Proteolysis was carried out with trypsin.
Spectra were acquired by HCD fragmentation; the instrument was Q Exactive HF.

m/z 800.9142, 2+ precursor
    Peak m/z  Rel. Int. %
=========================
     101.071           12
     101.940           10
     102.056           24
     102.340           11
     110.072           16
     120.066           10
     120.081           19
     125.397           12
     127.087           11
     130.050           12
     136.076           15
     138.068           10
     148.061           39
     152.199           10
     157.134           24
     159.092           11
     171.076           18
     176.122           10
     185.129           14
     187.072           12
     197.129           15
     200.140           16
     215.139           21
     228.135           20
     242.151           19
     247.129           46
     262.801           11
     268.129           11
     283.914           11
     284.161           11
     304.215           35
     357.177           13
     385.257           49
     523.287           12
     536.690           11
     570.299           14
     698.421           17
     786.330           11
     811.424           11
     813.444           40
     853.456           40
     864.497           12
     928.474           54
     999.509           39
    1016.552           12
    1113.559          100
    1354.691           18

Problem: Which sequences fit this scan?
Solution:
1. RLVSELDDANLQVE	99%

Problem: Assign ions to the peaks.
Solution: 101.071 -> imm. Q, 102.056 -> imm. E, 130.050 -> y1-H2O, 148.061 -> y1, 247.129 -> y2, 357.177 -> y3-H2O, 698.421 -> b6, 813.444 -> b7, 928.474 -> b8, 999.509 -> b9, 1113.559 -> b10, 1354.691 -> b12

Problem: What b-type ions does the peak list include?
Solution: b6, b7, b8, b9, b10 and b12.

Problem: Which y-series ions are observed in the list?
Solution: y1 and y2.